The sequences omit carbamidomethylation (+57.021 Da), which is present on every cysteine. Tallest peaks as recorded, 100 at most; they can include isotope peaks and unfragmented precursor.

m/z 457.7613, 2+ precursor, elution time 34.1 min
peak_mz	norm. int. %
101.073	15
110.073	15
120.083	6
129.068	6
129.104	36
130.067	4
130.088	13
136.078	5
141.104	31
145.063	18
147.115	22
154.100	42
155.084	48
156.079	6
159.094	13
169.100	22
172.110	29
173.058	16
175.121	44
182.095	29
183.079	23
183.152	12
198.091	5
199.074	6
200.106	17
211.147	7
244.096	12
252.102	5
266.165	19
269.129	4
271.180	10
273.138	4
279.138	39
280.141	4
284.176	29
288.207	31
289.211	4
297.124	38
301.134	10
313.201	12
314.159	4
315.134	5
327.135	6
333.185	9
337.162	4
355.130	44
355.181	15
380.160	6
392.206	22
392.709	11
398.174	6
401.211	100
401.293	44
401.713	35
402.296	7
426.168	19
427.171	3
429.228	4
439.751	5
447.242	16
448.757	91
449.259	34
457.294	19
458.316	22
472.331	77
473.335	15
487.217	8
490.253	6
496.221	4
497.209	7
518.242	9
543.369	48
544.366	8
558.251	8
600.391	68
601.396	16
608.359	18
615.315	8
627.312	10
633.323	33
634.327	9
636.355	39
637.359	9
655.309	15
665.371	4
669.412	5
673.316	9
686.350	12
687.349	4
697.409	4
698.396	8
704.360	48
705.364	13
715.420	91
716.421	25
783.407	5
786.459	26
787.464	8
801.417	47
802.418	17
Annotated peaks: 101.073 [a1], 129.068 [internal GA], 145.063 [internal N[Deamidated]G-CO], 172.110 [a2], 173.058 [internal N[Deamidated]G], 175.121 [y1], 182.095 [b2-H2O], 183.079 [b2-NH3], 200.106 [b2], 244.096 [internal AN[Deamidated]G], 271.180 [y2-NH3], 288.207 [y2], 289.211 [y2 isotope], 297.124 [b3-H2O], 315.134 [b3], 355.130 [b4-NH3], 401.293 [y3], 402.296 [y3 isotope], 426.168 [b5-NH3], 427.171 [b5-NH3 isotope], 448.757 [parent-H2O++], 449.259 [parent-H2O++ isotope], 472.331 [y4], 473.335 [y4 isotope], 496.221 [b6-H2O], 497.209 [b6-NH3], 543.369 [y5], 600.391 [y6], 601.396 [y6 isotope], 698.396 [y7-NH3], 715.420 [y7], 716.421 [y7 isotope], 786.459 [y8], 787.464 [y8 isotope]
Likeliest peptide: QAN[Deamidated]GAALIR
Confidence in the match: 0.99
Modified residues: deamidation on N3
Molecular formula: C38H67N13O13
Matched intensity: 47%
Cleavages seen: 8 of 8
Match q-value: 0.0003
Species: Carnobacterium divergens
Observed mass: 913.508 Da
Order taken from the database: none

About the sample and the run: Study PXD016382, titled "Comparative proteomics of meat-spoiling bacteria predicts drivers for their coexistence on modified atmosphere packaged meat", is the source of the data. Conditions of this sample: material: bacterial cells; medium: meat simulation medium; time: exponential growth phase. Proteins were subjected to digestion with trypsin. Setup: Q Exactive HF-X, HCD.